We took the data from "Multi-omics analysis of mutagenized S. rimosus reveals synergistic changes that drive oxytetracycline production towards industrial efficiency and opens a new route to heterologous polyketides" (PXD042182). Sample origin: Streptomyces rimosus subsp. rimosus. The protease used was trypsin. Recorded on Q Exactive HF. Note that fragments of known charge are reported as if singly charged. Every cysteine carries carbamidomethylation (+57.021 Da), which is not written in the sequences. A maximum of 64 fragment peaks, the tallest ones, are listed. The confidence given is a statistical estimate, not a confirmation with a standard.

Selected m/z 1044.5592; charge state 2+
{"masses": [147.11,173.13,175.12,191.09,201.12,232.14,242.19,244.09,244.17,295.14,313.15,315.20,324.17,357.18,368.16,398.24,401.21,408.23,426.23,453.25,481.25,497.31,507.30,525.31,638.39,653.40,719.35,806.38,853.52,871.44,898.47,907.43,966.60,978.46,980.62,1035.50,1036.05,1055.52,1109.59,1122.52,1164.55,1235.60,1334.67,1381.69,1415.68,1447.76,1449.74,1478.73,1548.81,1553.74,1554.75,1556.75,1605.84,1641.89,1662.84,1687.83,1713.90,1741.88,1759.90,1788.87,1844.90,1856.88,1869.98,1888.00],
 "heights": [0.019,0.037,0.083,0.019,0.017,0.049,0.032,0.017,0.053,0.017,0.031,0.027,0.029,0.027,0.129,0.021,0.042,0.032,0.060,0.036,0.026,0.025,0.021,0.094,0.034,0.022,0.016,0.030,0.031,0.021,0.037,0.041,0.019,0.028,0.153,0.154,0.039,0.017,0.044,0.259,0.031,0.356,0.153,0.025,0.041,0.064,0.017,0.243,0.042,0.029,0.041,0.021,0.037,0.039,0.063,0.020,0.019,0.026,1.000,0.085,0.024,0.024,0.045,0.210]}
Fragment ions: {"175.12": "y1", "401.21": "y3", "719.35": "y6", "806.38": "y7", "907.43": "y8", "978.46": "y9", "1035.50": "y10", "1122.52": "y11", "1235.60": "y12", "1334.67": "y13", "1447.76": "y14", "1548.81": "y15", "1605.84": "y16", "1662.84": "y17", "1759.90": "y18", "1888.00": "y19", "201.12": "b2", "853.52": "b9", "966.60": "b10", "1741.88": "y18-18", "1869.98": "y19-18", "173.13": "a2", "1036.05": "p-17^2", "242.19": "int LK", "313.15": "int PGGT", "426.23": "int PGGTL", "525.31": "int PGGTLV"}
Top hit: SLKPGGTLVISGATSGFNPER
Match confidence: 99%
PTMs: none
Precursor error: +1.3 ppm
Bond coverage: 16 of 20
Protein match: Alcohol dehydrogenase (SRIMR7_13025, A0ABY3YYF3)
Species: Streptomyces rimosus
Observed mass: 2087.104 Da